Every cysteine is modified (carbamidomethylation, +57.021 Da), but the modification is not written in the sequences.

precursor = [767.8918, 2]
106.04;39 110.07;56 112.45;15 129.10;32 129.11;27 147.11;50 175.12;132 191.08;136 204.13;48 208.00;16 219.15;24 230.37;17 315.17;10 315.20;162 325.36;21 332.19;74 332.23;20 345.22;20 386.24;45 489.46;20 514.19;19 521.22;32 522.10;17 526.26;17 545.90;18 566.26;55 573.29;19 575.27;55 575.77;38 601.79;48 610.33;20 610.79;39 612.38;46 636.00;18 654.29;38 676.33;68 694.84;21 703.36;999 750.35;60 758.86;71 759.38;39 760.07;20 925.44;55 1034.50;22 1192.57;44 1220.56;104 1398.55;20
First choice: RPGEAGPPYHSAPAK (90%)
Modifications: none | Precursor mass error: +0.1 ppm | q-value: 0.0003 | Protein: protein-glutamate O-methyltransferase (cheR, A0ABY3YYG0) | Position in protein: 273-287 | Neutral mass: 1533.769 Da | Order taken from the database: R1-Y9, H10-S11, P13-A14
Ion assignments: 110.07 [imm(H)], 129.10 [y1-H2O], 129.11 [a1], 147.11 [y1], 315.20 [y3], 386.24 [y4], 566.26 [b11-H2O^2], 575.27 [b11^2], 601.79 [b12-H2O^2], 610.33 [y6], 610.79 [b12^2], 694.84 [b14^2], 759.38 [precursor-NH3^2], 925.44 [b9], 1192.57 [a12], 1220.56 [b12]

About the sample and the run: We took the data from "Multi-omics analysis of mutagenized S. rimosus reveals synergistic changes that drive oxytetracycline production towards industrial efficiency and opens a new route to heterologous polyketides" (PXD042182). The sample analysed here came from Streptomyces rimosus subsp. rimosus. The sample: material: cells. Proteolysis: trypsin. Mass spectrometer used: Q Exactive HF. Charge deconvolution was applied to those fragments whose charge was readable.